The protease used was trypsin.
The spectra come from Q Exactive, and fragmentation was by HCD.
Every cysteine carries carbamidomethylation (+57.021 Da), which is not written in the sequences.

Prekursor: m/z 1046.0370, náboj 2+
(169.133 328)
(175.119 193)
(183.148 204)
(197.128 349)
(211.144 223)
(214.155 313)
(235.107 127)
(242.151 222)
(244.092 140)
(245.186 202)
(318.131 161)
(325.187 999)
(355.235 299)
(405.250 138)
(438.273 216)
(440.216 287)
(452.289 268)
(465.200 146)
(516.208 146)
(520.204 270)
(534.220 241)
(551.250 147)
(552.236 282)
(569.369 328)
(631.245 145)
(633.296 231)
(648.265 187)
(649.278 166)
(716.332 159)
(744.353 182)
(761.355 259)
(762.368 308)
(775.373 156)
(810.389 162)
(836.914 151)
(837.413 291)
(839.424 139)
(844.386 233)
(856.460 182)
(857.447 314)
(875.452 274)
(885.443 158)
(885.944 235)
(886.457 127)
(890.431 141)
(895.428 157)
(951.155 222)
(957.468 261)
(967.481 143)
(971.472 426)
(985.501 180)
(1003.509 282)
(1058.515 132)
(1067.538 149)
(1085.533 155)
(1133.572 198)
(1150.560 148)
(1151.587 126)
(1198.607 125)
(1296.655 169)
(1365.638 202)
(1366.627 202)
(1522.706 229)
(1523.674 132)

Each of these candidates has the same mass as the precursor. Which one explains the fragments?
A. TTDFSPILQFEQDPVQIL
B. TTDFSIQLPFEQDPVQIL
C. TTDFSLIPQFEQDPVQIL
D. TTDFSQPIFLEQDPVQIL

A

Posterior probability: 99%
Labelled peaks: 245.186 is y2, 318.131 is b3, 325.187 is internal PVQ, 355.235 is y3-H2O, 438.273 is internal PVQI, 440.216 is internal QDPV, 452.289 is internal PILQ, 465.200 is b4, 520.204 is internal FEQD, 534.220 is b5-H2O, 552.236 is b5, 569.369 is y5, 649.278 is b6, 744.353 is b7-H2O, 762.368 is b7, 857.447 is b8-H2O, 875.452 is b8, 985.501 is b9-H2O, 1003.509 is b9, 1133.572 is b10-NH3, 1150.560 is b10, 1198.607 is y10-H2O, 1522.706 is b13